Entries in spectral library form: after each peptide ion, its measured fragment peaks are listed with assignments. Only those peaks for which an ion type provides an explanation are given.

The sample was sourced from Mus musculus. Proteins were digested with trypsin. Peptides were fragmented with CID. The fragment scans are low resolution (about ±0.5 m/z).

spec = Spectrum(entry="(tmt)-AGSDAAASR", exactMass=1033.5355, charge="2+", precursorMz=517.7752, MZ=[175.2,245.2,273.3,301.2,316.2,457.2,475.3,508.8,560.3,561.4,631.4,702.3,703.3,734.2,735.3,773.3,774.3,842.4,860.3,861.4], intensity=[5,5,3,5,4,2,100,34,96,5,9,15,1,9,1,16,3,3,12,2], ion=["y1","y2-NH3","a1","b1","y3-NH3","y5-H2O","y5","prec-H2O^2","b4","b4 13C","b5","b6","b6 13C","y8","y8 13C","b7","b7 13C","b8-H2O","b8","b8 13C"])
Certainty: 99%

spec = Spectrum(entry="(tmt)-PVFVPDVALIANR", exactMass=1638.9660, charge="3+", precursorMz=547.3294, MZ=[289.2,329.3,360.2,361.2,378.9,456.2,473.2,474.2,485.0,492.5,527.9,541.4,573.3,574.1,584.2,586.3,587.3,641.1,657.2,672.2,673.3,676.8,884.3,885.2,968.4,969.4,1054.4,1055.6], intensity=[23,2,41,7,3,4,36,9,43,33,78,37,5,2,46,19,6,100,9,23,8,40,3,1,4,2,4,2], ion=["y2","y6^2","y3","y3 13C","y7^2","y4-NH3","y4","y4 13C","y9^2","b7^2","b8^2","prec-H2O^3","b3","b3 13C","b9^2","y5","y5 13C","b10^2","y6 or y12^2","b4","b4 13C","b11^2","b6","b6 13C","y9","y9 13C","b8","b8 13C"])
Certainty: 99%